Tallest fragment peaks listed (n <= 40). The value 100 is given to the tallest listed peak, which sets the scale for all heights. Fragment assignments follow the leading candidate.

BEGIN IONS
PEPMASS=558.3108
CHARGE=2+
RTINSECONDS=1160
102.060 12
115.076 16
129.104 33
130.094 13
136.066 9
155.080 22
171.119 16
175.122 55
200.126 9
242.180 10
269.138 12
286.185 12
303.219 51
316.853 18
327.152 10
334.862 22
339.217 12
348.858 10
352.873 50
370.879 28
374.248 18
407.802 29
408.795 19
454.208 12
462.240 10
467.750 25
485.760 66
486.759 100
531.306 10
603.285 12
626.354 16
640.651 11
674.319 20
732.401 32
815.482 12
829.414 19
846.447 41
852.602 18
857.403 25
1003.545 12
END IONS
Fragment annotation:
| m/z | ion |
|---|---|
| 175.122 | y1 +R |
| 303.219 | y2 +K |
| 732.401 | y7 |
| 846.447 | y8 +N |
| 286.185 | y2-NH3 |
| 829.414 | y8-NH3 |
Possible sequences:
1. IGVNGGSLDKR - high
PTMs: none
Calculated monoisotopic mass: 1114.6095 Da
Intensity explained: 23%
Backbone bonds with an ion: 4 of 10
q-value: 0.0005
Protein: 4-hydroxy-3-methylbut-2-en-1-yl diphosphate synthase (flavodoxin) (ispG, Q8NP12)
Position in protein: 131-141
Species: Corynebacterium glutamicum
Order taken from the database: I1-V3, G5-D9

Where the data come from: Source species: Corynebacterium glutamicum ATCC 13032. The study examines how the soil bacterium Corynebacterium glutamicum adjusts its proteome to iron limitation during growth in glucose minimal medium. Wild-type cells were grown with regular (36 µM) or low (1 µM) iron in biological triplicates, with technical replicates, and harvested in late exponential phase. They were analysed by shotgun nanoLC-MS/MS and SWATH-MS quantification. Sample conditions: strain: ATCC 13032; genotype: wild type; material: cells; medium: glucose minimal medium; time: late exponential phase; treatment: regular iron; dose: 36 µM iron. The sample was digested using trypsin. The mass spectrometer was TripleTOF 6600.